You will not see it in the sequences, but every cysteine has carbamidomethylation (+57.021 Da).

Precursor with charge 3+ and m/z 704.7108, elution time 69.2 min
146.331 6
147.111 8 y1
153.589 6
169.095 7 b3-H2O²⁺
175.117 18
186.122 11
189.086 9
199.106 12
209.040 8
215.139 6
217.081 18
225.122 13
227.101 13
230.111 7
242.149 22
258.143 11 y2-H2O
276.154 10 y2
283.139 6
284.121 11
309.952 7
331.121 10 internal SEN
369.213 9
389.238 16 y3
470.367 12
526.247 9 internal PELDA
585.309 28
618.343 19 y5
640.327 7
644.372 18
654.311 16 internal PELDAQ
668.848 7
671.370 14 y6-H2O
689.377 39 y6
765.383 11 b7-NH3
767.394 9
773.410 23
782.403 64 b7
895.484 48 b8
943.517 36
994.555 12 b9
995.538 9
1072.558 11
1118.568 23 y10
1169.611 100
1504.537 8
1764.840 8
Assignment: KPELDAQLVSENVATQLEK
Match confidence: 0.90
Chemical formula: C91H154N24O33; Calculated mass: 2111.1110 Da; Matched intensity: 41%; Bonds covered: 8 of 18; From protein: Small ribosomal subunit protein uS3 (rpsC, A0A0K2G9M2); Position in protein: 107-125

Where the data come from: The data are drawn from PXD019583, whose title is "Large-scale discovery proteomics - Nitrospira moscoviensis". Species: Nitrospira moscoviensis. Experimental condition: run type: fraction series; strain: M-1; genome: NZ_CP011801.1; material: cells; medium: NOB mineral salts medium with nitrite; setting: membrane bioreactor, steady state; extract: soluble protein fraction, high pH reversed-phase fractionated; fraction: high pH fraction 3. The digesting enzyme was trypsin. MS instrument: Q Exactive.